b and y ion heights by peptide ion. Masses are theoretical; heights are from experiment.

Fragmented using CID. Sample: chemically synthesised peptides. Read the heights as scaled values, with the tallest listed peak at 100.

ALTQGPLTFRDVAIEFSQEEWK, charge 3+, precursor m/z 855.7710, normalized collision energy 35
286.176	2 (b3)
333.192	15 (y2)
414.235	2 (b4)
462.235	9 (y3)
471.256	5 (b5)
477.222	2 (y7^2+)
541.743	1 (y8^2+)
543.309	4 (b10^2+)
568.309	1 (b6)
591.277	23 (y4)
598.285	10 (y9^2+)
600.822	4 (b11^2+)
633.804	5 (y10^2+)
650.356	9 (b12^2+)
681.393	2 (b7)
683.338	2 (y11^2+)
685.875	27 (b13^2+)
719.336	28 (y5)
740.851	2 (y12^2+)
742.417	47 (b14^2+)
782.441	10 (b8)
806.368	91 (y6)
818.902	12 (y13^2+)
880.473	29 (b16^2+)
892.436	14 (y14^2+)
923.989	13 (b17^2+)
929.509	4 (b9)
942.960	13 (y15^2+)
953.436	77 (y7)
988.018	15 (b18^2+)
999.502	3 (y16^2+)
1048.028	61 (y17^2+)
1052.539	30 (b19^2+)
1076.539	100 (y18^2+)
1082.479	61 (y8)
1085.610	3 (b10)
1117.060	50 (b20^2+)
1140.568	26 (y19^2+)
1191.092	50 (y20^2+)
1195.563	37 (y9)
1200.637	10 (b11)
1210.100	51 (b21^2+)
1266.600	22 (y10)
1299.706	9 (b12)
1365.668	4 (y11)
1370.743	10 (b13)
1480.695	2 (y12)
1483.827	5 (b14)
1612.869	3 (b15)

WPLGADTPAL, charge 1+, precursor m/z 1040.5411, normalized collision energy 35
300.192	9 (y3)
397.223	13 (b3)
401.239	10 (y4)
454.245	45 (b4)
516.266	1 (y5)
525.282	18 (b5)
640.309	47 (b6)
644.325	9 (y7)
741.357	53 (b7)
757.409	3 (y8)
838.409	5 (b8)
854.462	24 (y9)
909.446	100 (b9)

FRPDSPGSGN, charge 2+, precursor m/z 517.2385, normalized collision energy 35
190.082	6 (y2)
277.114	5 (y3)
304.177	84 (b2)
334.136	2 (y4)
350.674	2 (b6^2+)
379.185	2 (b7^2+)
401.230	2 (b3)
422.701	35 (b8^2+)
431.188	81 (y5)
443.704	2 (y9^2+)
451.212	39 (b9^2+)
603.289	100 (b5)
700.341	3 (b6)
730.300	69 (y8)
757.363	19 (b7)
844.395	27 (b8)
901.416	16 (b9)

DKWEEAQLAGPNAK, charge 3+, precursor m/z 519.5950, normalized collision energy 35
215.608	1 (b3^2+)
244.129	7 (b2)
279.156	4 (y6^2+)
335.698	10 (y7^2+)
380.169	3 (b6^2+)
399.727	6 (y8^2+)
429.246	20 (y4)
430.208	7 (b3)
435.246	9 (y9^2+)
444.198	29 (b7^2+)
486.267	100 (y5)
499.767	6 (y10^2+)
500.740	51 (b8^2+)
536.259	49 (b9^2+)
557.304	69 (y6)
559.251	6 (b4)
564.770	17 (b10^2+)
657.328	6 (y12^2+)
670.388	22 (y7)
688.294	4 (b5)
705.836	4 (b13^2+)
759.331	8 (b6)
798.447	1 (y8)
887.389	12 (b7)
1000.473	3 (b8)

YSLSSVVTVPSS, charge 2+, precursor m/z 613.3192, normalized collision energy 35
193.082	1 (y2)
290.135	83 (y3)
389.203	19 (y4)
451.219	3 (b4)
490.251	34 (y5)
538.251	5 (b5)
589.319	53 (y6)
637.319	42 (b6)
688.388	7 (y7)
736.388	42 (b7)
775.420	3 (y8)
837.435	19 (b8)
862.452	2 (y9)
936.504	100 (b9)
1033.556	3 (b10)
1120.589	1 (b11)

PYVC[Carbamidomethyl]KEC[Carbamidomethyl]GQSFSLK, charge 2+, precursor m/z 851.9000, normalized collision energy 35
260.197	5 (y2)
261.123	13 (b2)
347.229	12 (y3)
360.192	20 (b3)
463.724	2 (y8^2+)
469.199	1 (b7^2+)
494.297	11 (y4)
497.710	1 (b8^2+)
520.222	32 (b4)
561.739	2 (b9^2+)
581.329	28 (y5)
592.292	10 (y10^2+)
605.255	3 (b10^2+)
648.317	25 (b5)
672.308	25 (y11^2+)
678.789	3 (b11^2+)
709.388	7 (y6)
721.842	100 (y12^2+)
722.305	6 (b12^2+)
766.409	35 (y7)
777.360	24 (b6)
778.847	9 (b13^2+)
803.374	28 (y13^2+)
926.440	59 (y8)
937.391	15 (b7)
994.412	6 (b8)
1055.483	79 (y9)
1122.471	18 (b9)
1183.578	47 (y10)
1209.503	10 (b10)
1343.608	63 (y11)
1356.571	18 (b11)
1442.677	17 (y12)
1443.603	18 (b12)
1556.687	11 (b13)

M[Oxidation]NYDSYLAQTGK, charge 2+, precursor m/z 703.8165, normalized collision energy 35
204.134	3 (y2)
262.086	20 (b2)
305.182	26 (y3)
390.716	1 (y7^2+)
425.149	42 (b3)
433.241	27 (y4)
434.232	5 (y8^2+)
504.278	68 (y5)
540.176	21 (b4)
573.277	2 (y10^2+)
617.362	45 (y6)
627.208	10 (b5)
780.425	30 (y7)
790.271	8 (b6)
867.457	46 (y8)
903.355	19 (b7)
974.392	16 (b8)
982.484	100 (y9)
1102.451	15 (b9)
1145.547	41 (y10)
1203.499	8 (b10)
1259.590	4 (y11)
1260.520	5 (b11)

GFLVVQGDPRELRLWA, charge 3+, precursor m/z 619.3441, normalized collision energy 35
205.097	4 (b2)
273.163	4 (y4^2+)
318.181	17 (b3)
389.218	5 (y3)
417.250	14 (b4)
516.318	12 (b5)
520.804	73 (y8^2+)
545.319	3 (y4)
578.317	8 (y9^2+)
599.814	2 (b11^2+)
606.828	17 (y10^2+)
644.377	8 (b6)
656.356	3 (b12^2+)
670.857	40 (y11^2+)
701.398	3 (b7)
720.391	100 (y12^2+)
769.926	63 (y13^2+)
816.425	25 (b8)
826.468	31 (y14^2+)

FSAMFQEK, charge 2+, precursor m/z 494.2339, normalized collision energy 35
147.113	1 (y1)
235.108	26 (b2)
276.155	4 (y2)
306.145	9 (b3)
377.184	4 (y6^2+)
404.214	7 (y3)
420.700	3 (y7^2+)
437.185	7 (b4)
551.282	38 (y4)
584.254	3 (b5)
682.323	31 (y5)
712.312	3 (b6)
753.360	100 (y6)
840.392	22 (y7)
841.355	11 (b7)

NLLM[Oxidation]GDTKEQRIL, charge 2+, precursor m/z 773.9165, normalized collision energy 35
341.218	24 (b3)
401.287	10 (y3)
488.254	19 (b4)
529.346	62 (y4)
530.293	14 (y9^2+)
545.275	14 (b5)
573.777	10 (b10^2+)
603.811	33 (y10^2+)
651.827	48 (b11^2+)
658.388	43 (y5)
660.302	100 (b6)
708.369	76 (b12^2+)
716.895	57 (y12^2+)
761.350	14 (b7)
786.483	14 (y6)
887.531	95 (y7)
889.445	5 (b8)
1002.558	10 (y8)
1018.487	29 (b9)
1059.579	71 (y9)
1146.546	10 (b10)
1206.615	48 (y10)
1319.699	14 (y11)

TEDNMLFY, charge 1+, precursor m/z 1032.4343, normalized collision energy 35
346.124	3 (b3)
442.234	4 (y3)
460.167	6 (b4)
573.274	19 (y4)
591.208	26 (b5)
687.317	75 (y5)
704.292	60 (b6)
802.344	3 (y6)
851.360	100 (b7)

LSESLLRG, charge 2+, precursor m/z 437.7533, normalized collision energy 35
201.123	43 (b2)
232.140	22 (y2)
330.166	7 (b3)
337.695	8 (y6^2+)
345.224	56 (y3)
381.211	6 (y7^2+)
400.237	78 (b7^2+)
417.198	13 (b4)
458.309	21 (y4)
530.282	20 (b5)
545.341	59 (y5)
643.366	6 (b6)
674.383	100 (y6)
761.415	29 (y7)